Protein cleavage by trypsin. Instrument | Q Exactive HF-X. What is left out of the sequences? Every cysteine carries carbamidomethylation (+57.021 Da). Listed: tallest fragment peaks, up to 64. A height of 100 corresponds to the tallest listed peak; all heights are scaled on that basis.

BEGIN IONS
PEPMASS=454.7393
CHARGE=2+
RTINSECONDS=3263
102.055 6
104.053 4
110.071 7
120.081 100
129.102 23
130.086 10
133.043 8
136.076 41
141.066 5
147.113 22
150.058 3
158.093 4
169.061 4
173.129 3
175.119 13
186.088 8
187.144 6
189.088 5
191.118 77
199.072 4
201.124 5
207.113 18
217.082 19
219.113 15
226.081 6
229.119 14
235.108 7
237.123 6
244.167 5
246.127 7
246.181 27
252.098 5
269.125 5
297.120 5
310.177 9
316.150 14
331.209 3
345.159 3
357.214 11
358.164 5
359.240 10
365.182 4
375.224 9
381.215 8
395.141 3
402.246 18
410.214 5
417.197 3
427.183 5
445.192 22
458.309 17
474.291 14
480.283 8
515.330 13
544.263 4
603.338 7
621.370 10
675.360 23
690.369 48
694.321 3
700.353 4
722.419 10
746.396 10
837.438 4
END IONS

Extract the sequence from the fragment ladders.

Precursor m/z = 454.7393, charge = 2+, neutral mass = 907.464 Da.

y ladder, starting at 19.018 for water plus a proton, read from the C-terminus:
y1 147.113: +128.095 = K
y2 246.181: +99.068 = V
y3 375.224: +129.043 = E
y4 474.291: +99.067 = V
y5 603.338: +129.047 = E
y6 690.369: +87.031 = S
y7 837.438: +147.069 = F
What remains between the final y ion and the whole peptide (MH+)? 71.03 = A

The matched peptide reads AFSEVEVK and has a calculated mass of 907.465 Da.

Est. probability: 99%
Matched peaks: 120.081 [immonium F]; 191.118 [a2]; 690.369 [y6]; 246.181 [y2]; 129.102 [y1-H2O]; 445.192 [int. SEVE]; 147.113 [y1]; 217.082 [int. SE]; 207.113 [int. FS-CO]; 219.113 [b2]; 316.150 [int. SEV]; 229.119 [int. EV]; 474.291 [y4]; 357.214 [y3-H2O]; 130.086 [y1-NH3]; 375.224 [y3]; 603.338 [y5]; 235.108 [int. FS]; 102.055 [immonium E]; 189.088 [int. SE-CO]; 201.124 [int. EV-CO]; 358.164 [int. EVE]; 410.214 [y7-H2O 2+]; 199.072 [int. SE-H2O]; 837.438 [y7]